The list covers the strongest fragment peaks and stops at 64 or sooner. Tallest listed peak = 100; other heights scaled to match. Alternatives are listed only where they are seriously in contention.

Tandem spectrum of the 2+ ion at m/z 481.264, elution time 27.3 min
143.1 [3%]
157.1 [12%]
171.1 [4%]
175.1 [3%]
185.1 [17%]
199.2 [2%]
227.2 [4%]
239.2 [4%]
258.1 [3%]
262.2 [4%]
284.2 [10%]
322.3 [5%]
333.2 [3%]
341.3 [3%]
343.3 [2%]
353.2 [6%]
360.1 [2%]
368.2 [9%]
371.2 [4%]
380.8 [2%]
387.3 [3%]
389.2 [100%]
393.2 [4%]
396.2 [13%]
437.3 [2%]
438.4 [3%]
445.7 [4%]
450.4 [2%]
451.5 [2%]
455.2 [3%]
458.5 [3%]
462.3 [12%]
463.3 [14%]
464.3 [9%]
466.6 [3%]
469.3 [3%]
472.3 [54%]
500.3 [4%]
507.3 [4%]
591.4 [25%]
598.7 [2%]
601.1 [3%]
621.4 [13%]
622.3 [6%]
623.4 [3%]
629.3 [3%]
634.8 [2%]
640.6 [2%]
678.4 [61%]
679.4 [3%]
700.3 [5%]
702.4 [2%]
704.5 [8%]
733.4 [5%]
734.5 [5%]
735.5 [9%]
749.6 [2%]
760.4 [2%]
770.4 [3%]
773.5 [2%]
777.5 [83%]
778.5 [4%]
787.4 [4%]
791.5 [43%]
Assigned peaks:
y1 +R	175.1
y2 +F	322.3
y4 +NA	507.3
y5 +N	621.4
y6 +G	678.4
y7 +V	777.5
y7++	389.2
b2 +AI	185.1
b3 +V	284.2
b4 +G	341.3
b5 +N	455.2
b8 +NAF	787.4
y7-NH3	760.4
b5-H2O	437.3
b8-NH3	770.4
y1-H2O or a2	157.1
precursor-H2O++	472.3
y6 isotope	679.4
y7 isotope	778.5
Proposed peptide: AIVGNNAFR
Conf.: 0.99
PTMs: none
Elemental formula: C42H68N14O12
Matched intensity: 60%

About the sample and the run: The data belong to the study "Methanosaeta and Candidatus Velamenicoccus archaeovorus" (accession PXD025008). Conditions of this sample: run type: fraction series; organism: Methanosaeta and Candidatus Velamenicoccus archaeovorus (enrichment culture); material: cells; medium: methanogenic medium with limonene as carbon source; fraction: gel slice 02. The digest was prepared with trypsin. The fragmentation method was CID, and the measurements were made on LTQ Orbitrap Velos. Fragment tolerance: 0.5 m/z.